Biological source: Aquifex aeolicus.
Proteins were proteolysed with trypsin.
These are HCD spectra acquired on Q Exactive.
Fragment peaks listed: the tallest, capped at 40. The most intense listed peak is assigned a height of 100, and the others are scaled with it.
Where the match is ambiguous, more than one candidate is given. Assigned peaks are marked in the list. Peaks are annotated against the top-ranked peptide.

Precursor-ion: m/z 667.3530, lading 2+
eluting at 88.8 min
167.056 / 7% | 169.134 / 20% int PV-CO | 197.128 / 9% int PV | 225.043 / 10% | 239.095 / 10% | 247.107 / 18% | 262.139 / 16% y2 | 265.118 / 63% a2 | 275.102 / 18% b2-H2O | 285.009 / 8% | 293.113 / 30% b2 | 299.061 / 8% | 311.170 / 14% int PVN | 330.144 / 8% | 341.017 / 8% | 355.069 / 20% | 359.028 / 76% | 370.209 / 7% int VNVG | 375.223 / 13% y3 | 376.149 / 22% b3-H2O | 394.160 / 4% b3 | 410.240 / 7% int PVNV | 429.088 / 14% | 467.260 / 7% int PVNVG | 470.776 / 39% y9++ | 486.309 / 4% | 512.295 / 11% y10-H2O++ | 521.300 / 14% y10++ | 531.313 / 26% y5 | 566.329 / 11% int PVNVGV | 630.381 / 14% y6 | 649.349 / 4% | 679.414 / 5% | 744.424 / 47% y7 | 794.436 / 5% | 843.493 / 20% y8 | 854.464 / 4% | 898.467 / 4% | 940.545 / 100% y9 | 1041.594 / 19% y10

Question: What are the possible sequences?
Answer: EYTPVNVGVIDK (prob. 0.99)

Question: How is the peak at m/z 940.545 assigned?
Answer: m/z 940.545 is due to y9, that is, the last 9 residues (PVNVGVIDK), charge 1+.

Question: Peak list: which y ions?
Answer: y2, y3, y5, y6, y7, y8, y9 and y10.

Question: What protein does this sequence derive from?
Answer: Large ribosomal subunit protein uL15 (rplO, O67561), residues 75 to 86.

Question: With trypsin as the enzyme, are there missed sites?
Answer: No missed sites.